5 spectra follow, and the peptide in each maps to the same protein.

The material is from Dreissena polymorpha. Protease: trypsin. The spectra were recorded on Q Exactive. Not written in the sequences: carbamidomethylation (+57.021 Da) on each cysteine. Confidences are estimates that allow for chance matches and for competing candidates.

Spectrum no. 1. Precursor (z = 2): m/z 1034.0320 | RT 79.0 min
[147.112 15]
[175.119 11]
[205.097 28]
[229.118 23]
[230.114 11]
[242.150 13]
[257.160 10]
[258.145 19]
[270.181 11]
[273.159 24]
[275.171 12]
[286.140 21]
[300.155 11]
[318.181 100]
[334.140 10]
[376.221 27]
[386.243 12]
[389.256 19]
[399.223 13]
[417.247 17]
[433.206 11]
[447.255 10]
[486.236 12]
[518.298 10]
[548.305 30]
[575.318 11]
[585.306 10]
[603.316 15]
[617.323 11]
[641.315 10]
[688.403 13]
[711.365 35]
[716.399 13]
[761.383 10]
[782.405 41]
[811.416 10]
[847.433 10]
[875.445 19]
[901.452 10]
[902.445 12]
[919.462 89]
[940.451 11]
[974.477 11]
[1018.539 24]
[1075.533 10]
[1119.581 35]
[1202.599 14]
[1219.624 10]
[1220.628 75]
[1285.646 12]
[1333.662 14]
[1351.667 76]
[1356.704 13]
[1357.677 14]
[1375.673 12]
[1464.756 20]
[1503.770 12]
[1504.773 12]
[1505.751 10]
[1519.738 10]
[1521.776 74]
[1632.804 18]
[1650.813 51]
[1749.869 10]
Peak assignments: 147.11 y1; 275.17 y2; 376.22 y3; 447.26 y4; 548.31 y5; 711.37 y6; 782.41 y7; 919.46 y8; 1018.54 y9; 1119.58 y10; 1220.63 y11; 1351.67 y12; 1464.76 y13; 1521.78 y14; 761.38 y14++; 1650.81 y15; 1749.87 y16; 875.45 y16++; 205.10 b2; 318.18 b3; 417.25 b4; 603.32 b6; 716.40 b7; 847.43 b8; 1285.65 b12; 1356.70 b13; 1519.74 b14; 257.16 y2-H2O; 258.15 y2-NH3; 901.45 y8-H2O; 902.45 y8-NH3; 1202.60 y11-H2O; 1333.66 y12-H2O; 1503.77 y14-H2O; 1632.80 y15-H2O; 585.31 b6-H2O; 389.26 a4; 575.32 a6; 688.40 a7; 229.12 internal VE; 230.11 internal TQ; 270.18 internal GIV; 286.14 internal VEG; 300.16 internal EGL; 334.14 internal MTT; 399.22 internal GIVE; 1504.77 y14-H2O isotope
Rank 1: FGIVEGLMTTVHAYTATQK (very strong, 99%)

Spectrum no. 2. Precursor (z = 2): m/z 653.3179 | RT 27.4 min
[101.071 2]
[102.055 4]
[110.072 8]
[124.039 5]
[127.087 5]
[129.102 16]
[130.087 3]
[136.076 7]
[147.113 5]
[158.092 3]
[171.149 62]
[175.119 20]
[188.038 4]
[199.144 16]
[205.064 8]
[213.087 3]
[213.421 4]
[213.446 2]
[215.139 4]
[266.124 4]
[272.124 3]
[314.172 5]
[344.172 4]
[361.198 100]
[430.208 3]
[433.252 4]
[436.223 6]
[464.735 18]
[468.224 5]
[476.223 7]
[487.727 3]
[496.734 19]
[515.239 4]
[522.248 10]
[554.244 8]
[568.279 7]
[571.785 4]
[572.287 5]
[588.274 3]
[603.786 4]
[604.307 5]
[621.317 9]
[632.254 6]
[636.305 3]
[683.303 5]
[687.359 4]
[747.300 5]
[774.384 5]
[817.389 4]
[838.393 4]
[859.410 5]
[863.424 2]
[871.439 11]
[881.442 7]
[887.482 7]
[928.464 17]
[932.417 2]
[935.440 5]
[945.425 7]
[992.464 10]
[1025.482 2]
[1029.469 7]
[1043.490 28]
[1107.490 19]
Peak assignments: 175.12 y1; 361.20 y2; 476.22 y3; 838.39 y6; 935.44 y7; 468.22 y7++; 992.46 y8; 496.73 y8++; 1107.49 y9; 554.24 y9++; 603.79 y10++; 199.14 b2; 314.17 b3; 945.43 b9; 158.09 y1-NH3; 344.17 y2-NH3; 687.36 y5-CH4SO; 774.38 y6-CH4SO; 871.44 y7-CH4SO; 436.22 y7-CH4SO++; 928.46 y8-CH4SO; 464.74 y8-CH4SO++; 487.73 y8-H2O++; 1043.49 y9-CH4SO; 522.25 y9-CH4SO++; 571.79 y10-CH4SO++; 171.15 a2; 621.32 prec-CH4SO++; 272.12 internal VDG; 430.21 internal KDW; 572.29 y10-CH4SO++ isotope
Rank 1: VVDGPSM(ox)KDWR (very strong, 99%)

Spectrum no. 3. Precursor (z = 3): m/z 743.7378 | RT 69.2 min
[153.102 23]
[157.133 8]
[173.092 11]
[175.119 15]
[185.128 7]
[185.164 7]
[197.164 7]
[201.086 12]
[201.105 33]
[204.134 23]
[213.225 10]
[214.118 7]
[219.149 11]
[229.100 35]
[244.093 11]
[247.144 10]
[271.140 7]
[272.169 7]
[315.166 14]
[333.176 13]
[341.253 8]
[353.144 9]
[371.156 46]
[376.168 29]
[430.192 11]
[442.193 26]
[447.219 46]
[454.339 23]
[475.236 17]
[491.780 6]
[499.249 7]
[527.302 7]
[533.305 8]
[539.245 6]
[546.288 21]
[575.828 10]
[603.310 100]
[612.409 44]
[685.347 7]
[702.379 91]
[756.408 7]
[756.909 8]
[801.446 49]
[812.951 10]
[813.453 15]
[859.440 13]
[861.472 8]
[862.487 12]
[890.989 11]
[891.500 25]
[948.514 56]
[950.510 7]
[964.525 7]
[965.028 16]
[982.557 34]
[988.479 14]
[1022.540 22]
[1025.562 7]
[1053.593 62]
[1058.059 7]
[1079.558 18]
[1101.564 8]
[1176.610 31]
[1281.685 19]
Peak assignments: 204.13 y2; 333.18 y3; 447.22 y4; 546.29 y5; 603.31 y6; 702.38 y7; 801.45 y8; 948.51 y9; 1079.56 y10; 1176.61 y11; 341.25 b3; 454.34 b4; 612.41 b6; 982.56 b10; 491.78 b10++; 1053.59 b11; 527.30 b11++; 575.83 b12++; 1281.69 b13; 315.17 y3-H2O; 430.19 y4-NH3; 685.35 y7-NH3; 201.11 internal PM-CO; 214.12 internal VN; 219.15 internal FV-CO; 229.10 internal PM; 244.09 internal NE; 247.14 internal FV; 271.14 internal GVN; 371.16 internal PSAD; 376.17 internal PMF; 442.19 internal PSADA; 475.24 internal PMFV; 539.25 internal PSADAP
Rank 1: KVIISAPSADAPMFVVGVNEGK (very strong, 99%)

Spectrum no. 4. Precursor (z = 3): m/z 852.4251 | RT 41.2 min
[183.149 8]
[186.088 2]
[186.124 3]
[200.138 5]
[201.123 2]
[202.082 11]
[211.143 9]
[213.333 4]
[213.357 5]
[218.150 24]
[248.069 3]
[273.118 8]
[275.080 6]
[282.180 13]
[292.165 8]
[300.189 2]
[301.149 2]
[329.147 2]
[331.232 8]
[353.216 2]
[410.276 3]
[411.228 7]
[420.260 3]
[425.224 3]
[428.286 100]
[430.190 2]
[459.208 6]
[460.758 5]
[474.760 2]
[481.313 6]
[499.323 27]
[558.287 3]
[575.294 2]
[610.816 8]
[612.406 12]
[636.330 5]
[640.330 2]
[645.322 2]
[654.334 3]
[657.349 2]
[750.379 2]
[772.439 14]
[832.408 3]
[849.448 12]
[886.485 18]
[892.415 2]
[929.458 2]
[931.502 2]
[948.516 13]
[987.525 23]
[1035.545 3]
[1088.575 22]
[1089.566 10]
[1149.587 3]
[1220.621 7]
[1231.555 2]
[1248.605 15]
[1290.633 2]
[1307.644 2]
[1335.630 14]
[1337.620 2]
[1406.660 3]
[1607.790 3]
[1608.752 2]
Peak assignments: 218.15 y2; 331.23 y3; 428.29 y4; 499.32 y5; 612.41 y6; 772.44 y7; 886.49 y8; 987.53 y9; 1088.58 y10; 1248.61 y11; 1335.63 y12; 1406.66 y13; 292.17 b2; 420.26 b3; 636.33 b5; 750.38 b6; 849.45 b7; 425.22 b7++; 948.52 b8; 474.76 b8++; 1035.55 b9; 1149.59 b10; 575.29 b10++; 1220.62 b11; 610.82 b11++; 1307.64 b12; 654.33 b12++; 892.42 b16++; 200.14 y2-H2O; 201.12 y2-NH3; 410.28 y4-H2O; 832.41 b7-NH3; 1290.63 b12-NH3; 645.32 b12-H2O++; 183.15 internal PL-CO; 186.09 internal NA; 202.08 internal SN; 211.14 internal PL; 248.07 internal SC; 273.12 internal SNA; 275.08 internal NC; 282.18 internal LAP; 301.15 internal VSN; 329.15 internal DNV; 353.22 internal APLA; 430.19 internal TDNV
Rank 1: YKKTDNVVSNASCTTNCLAPLAK (very strong, 99%)

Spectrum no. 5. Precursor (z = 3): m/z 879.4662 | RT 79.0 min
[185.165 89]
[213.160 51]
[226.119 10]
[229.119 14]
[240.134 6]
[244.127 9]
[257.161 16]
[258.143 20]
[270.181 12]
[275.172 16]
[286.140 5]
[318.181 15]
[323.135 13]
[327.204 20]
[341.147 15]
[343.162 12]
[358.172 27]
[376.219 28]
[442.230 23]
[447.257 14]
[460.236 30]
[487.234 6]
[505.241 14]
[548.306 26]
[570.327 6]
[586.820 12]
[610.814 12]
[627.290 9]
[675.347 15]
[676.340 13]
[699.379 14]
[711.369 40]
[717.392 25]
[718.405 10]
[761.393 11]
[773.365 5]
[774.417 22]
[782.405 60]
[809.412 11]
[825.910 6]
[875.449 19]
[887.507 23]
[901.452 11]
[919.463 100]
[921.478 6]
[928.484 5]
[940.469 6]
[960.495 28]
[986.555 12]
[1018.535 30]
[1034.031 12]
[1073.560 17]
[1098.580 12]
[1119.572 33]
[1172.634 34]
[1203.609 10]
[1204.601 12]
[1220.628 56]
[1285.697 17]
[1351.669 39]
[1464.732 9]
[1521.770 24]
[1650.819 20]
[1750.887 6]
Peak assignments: 275.17 y2; 376.22 y3; 447.26 y4; 548.31 y5; 711.37 y6; 782.41 y7; 919.46 y8; 460.24 y8++; 1018.54 y9; 1119.57 y10; 1220.63 y11; 610.81 y11++; 1351.67 y12; 676.34 y12++; 1464.73 y13; 1521.77 y14; 761.39 y14++; 1650.82 y15; 825.91 y15++; 875.45 y16++; 960.50 y18++; 1034.03 y19++; 213.16 b2; 327.20 b3; 442.23 b4; 570.33 b5; 717.39 b6; 774.42 b7; 887.51 b8; 986.56 b9; 1172.63 b11; 586.82 b11++; 257.16 y2-H2O; 258.14 y2-NH3; 901.45 y8-H2O; 1203.61 y11-NH3; 699.38 b6-H2O; 1098.58 b10-NH3; 185.17 a2; 229.12 internal VE; 244.13 internal DK; 270.18 internal GIV; 286.14 internal VEG; 318.18 internal FGI; 343.16 internal IND; 358.17 internal NDK; 505.24 internal NDKF; 1204.60 y11-NH3 isotope
Rank 1: VINDKFGIVEGLMTTVHAYTATQK (very strong, 99%)

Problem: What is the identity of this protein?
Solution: Glyceraldehyde-3-phosphate dehydrogenase (DPMN_123012, A0A9D4GTI0).

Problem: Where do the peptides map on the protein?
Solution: KVIISAPSADAPMFVVGVNEGK (118-139), YKKTDNVVSNASCTTNCLAPLAK (140-162), VINDKFGIVEGLMTTVHAYTATQK (163-186), FGIVEGLMTTVHAYTATQK (168-186), VVDGPSMKDWR (187-197).

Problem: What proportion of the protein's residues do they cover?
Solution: The peptides include 80 of the 337 residues of the protein (24%).